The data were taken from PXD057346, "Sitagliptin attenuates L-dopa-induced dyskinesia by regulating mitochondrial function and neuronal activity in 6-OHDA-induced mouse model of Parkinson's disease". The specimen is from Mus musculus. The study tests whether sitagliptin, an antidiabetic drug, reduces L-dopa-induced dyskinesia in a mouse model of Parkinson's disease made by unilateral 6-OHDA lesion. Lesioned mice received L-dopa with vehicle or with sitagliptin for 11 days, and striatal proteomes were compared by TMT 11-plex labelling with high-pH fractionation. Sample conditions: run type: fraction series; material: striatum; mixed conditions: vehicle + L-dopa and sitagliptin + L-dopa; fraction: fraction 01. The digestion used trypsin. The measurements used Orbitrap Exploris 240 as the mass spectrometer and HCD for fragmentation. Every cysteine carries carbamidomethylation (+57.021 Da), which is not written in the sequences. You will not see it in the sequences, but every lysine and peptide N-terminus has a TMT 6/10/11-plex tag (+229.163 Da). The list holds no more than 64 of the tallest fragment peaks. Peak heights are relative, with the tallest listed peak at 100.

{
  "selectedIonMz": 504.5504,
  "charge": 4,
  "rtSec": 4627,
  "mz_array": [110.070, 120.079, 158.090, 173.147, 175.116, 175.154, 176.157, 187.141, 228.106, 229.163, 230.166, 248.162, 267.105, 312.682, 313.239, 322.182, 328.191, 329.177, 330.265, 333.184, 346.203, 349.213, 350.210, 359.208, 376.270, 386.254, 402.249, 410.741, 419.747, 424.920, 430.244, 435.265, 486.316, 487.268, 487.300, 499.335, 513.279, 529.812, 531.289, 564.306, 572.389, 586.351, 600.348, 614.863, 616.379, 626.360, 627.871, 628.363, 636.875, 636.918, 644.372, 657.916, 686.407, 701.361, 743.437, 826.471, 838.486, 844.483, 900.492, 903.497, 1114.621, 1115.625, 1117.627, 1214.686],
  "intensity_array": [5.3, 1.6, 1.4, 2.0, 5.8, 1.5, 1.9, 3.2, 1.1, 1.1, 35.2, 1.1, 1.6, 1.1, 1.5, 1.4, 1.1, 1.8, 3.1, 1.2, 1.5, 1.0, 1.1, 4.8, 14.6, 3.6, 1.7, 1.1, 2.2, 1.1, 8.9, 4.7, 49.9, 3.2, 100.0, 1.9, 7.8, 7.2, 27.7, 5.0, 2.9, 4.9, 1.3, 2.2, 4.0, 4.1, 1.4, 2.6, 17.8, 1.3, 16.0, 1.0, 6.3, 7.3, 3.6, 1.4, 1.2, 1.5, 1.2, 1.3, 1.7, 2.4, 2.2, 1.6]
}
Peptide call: EATLVTIKHELFR
Estimated probability: 0.99
PTMs: only the fixed ones | Formula: C87[13C]8H157N21[15N]2O24 | Explained intensity: 47% | Protein match: Phosphatidylinositol 4,5-bisphosphate 3-kinase catalytic subunit alpha isoform (Pik3ca, P42337) | Protein's organism: Mus musculus | Order taken from the database: none
Matched peaks: 175.116 -> y1 | 322.182 -> y2 | 435.265 -> y3 | 564.306 -> y4 | 701.361 -> y5 | 529.812 -> y6^2 | 586.351 -> y7^2 | 636.875 -> y8^2 | 424.920 -> y8^3 | 686.407 -> y9^2 | 359.208 -> b1 | 430.244 -> b2 | 531.289 -> b3 | 644.372 -> b4 | 743.437 -> b5 | 844.483 -> b6 | 657.916 -> b8^2 | 158.090 -> y1-17 | 627.871 -> y8-18^2 | 628.363 -> y8-17^2 | 513.279 -> b3-18 | 626.360 -> b4-18 | 826.471 -> b6-18 | 402.249 -> a2 | 616.379 -> a4 | 572.389 -> internal TIK | 110.070 -> immonium H | 120.079 -> immonium F | 230.166 -> intact tag